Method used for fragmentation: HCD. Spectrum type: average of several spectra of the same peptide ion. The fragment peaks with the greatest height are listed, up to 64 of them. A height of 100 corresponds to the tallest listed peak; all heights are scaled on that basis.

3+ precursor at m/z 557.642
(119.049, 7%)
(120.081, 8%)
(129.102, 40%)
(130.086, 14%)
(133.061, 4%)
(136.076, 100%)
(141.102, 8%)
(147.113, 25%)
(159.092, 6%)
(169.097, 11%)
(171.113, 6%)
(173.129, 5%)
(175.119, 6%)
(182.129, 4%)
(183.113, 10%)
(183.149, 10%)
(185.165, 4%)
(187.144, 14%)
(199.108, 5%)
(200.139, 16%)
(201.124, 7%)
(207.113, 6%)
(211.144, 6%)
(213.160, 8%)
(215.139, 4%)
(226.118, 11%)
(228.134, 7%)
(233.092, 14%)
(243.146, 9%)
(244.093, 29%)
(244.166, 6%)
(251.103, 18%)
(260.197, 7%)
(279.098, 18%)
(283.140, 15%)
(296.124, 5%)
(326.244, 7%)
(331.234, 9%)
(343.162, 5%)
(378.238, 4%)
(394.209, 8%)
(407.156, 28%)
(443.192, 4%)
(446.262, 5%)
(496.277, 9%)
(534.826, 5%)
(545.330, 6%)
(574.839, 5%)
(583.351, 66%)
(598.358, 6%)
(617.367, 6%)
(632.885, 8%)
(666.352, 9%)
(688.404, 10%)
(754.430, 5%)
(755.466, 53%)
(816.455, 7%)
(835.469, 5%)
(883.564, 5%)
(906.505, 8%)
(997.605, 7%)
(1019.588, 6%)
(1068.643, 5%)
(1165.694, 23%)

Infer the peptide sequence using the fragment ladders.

The precursor at m/z 557.642 with charge 3+ has a neutral mass of 1669.904 Da.

y ions in order from the C-terminus, measured from water plus a proton (19.018):
y1 147.113: +128.095 = K
y2 260.197: +113.084 = L/I
y3 331.234: +71.037 = A
y4 446.262: +115.028 = D
y5 545.330: +99.068 = V
y7 755.466: +210.136 = possibly L/I + P
y8 883.564: +128.098 = K
y9 997.605: +114.041 = N
y10 1068.643: +71.038 = A
y11 1165.694: +97.051 = P
What is left from the last y ion to MH+: 505.22 = a gap (residues unknown)

We read the b series from the N-terminus, starting from a proton (1.007):
b2 279.098: +278.091 = possibly D + Y, or F + M, or M + M(+15.99)
b3 407.156: +128.058 = Q

b 407.156 plus y 1165.694 differs from the neutral mass plus two protons by 99.07 = V

These steps get as far as [278.091]QVPANK[210.136]VDALK, leaving the gaps open. Mass does not tell L from I, so L stands for either.

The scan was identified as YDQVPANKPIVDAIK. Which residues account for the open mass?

The gap of 278.091 is YD, calculated 278.090.
The gap of 210.136 is PI, calculated 210.137.
Peptide mass: 1669.904 Da (calculated).

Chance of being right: 99%
Peaks accounted for:
  129.10 y1-H2O+
  130.09 y1-NH3+
  136.08 immonium Y
  141.10 internal PA-CO
  147.11 y1+
  169.10 internal PA
  183.15 internal PI-CO
  185.17 internal IV-CO
  200.14 internal QV-CO
  211.14 internal PI
  213.16 internal IV
  228.13 internal QV
  243.15 internal NK
  244.09 internal DQ
  251.10 a2+
  260.20 y2+
  279.10 b2+
  283.14 internal PAN
  331.23 y3+
  343.16 internal DQV
  378.24 y7++
  407.16 b3+
  446.26 y4+
  496.28 internal PIVDA
  534.83 y10++
  545.33 y5+
  574.84 y11-NH3++
  583.35 y11++
  632.89 y12++
  688.40 y13-NH3++
  754.43 y14++
  755.47 y7+
  883.56 y8+
  997.61 y9+
  1068.64 y10+
  1165.69 y11+